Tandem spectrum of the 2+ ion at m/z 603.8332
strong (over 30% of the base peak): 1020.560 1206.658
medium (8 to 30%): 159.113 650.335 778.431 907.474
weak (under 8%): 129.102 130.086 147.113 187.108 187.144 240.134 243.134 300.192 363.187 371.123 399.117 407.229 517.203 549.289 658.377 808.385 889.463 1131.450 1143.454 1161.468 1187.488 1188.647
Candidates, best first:
1. SVLEKTSVSEK - 99%
Modified residues: none; Mass error: +1.3 ppm; Bond coverage: 7 of 10; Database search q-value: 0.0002; Protein match: Ladinin-1 (LAD1, O00515); Residues: 231-241; Observed mass: 1205.652 Da
Fragment ions: 129.102 (y1-H2O), 130.086 (y1-NH3), 147.113 (y1), 159.113 (a2), 187.108 (b2), 300.192 (b3), 363.187 (y3), 549.289 (y5), 650.335 (y6), 658.377 (b6), 778.431 (y7), 889.463 (y8-H2O), 907.474 (y8), 1020.560 (y9), 1206.658 (precursor)

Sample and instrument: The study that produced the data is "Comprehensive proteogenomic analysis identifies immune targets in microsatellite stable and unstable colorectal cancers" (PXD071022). The sample derives from Homo sapiens. Conditions of this sample: material: primary tumor tissue (colon); clinical group: colorectal adenocarcinoma; extract: HLA class I peptides (W6/32 immunoprecipitation). Take into account that no protease digestion was applied to these peptides. Spectra were acquired on Orbitrap Ascend.